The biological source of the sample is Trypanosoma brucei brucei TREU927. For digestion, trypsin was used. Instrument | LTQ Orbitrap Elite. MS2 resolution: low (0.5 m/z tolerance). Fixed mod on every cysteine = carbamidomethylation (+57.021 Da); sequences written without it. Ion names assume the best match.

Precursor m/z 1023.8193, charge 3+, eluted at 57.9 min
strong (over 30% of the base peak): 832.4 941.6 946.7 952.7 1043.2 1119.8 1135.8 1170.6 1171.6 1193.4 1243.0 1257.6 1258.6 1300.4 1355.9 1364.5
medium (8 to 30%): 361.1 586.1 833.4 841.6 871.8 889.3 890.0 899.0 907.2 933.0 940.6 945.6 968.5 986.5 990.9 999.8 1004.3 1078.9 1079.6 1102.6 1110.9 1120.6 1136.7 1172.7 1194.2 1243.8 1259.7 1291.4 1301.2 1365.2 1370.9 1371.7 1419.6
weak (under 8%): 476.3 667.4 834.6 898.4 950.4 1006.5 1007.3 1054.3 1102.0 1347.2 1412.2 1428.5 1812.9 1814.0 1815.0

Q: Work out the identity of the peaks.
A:
361.1 → y(2)
476.3 → y(3)
832.4 → y(6)
945.6 → y(7)
1170.6 → y(9)
1370.9 → y(11)
871.8 → y(14)²⁺
999.8 → y(17)²⁺
1043.2 → y(18)²⁺
1078.9 → y(19)²⁺
1135.8 → y(20)²⁺
1193.4 → y(21)²⁺
1243.0 → y(22)²⁺
1300.4 → y(23)²⁺
1364.5 → y(24)²⁺
1428.5 → y(25)²⁺
952.7 → y(25)³⁺
986.5 → y(26)³⁺
950.4 → b(18)²⁺
1119.8 → b(21)²⁺
1291.4 → y(23)-H2O²⁺
667.4 → b(6)-H2O
968.5 → b(9)-NH3
841.6 → b(16)-H2O²⁺
941.6 → b(18)-H2O²⁺
586.1 → y(9)²⁺ or b(5)
907.2 → y(15)²⁺ or b(17)²⁺
1110.9 → b(21)-H2O²⁺ or b(21)-NH3²⁺
1257.6 → y(10) or b(12)
1419.6 → y(25)-NH3²⁺ or y(25)-H2O²⁺
833.4 → y(6) 13C
1171.6 → y(9) 13C

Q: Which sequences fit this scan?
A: LTQQDVDNASGQAHSFISPQLPQMDWR
Reliability: near certain, 99%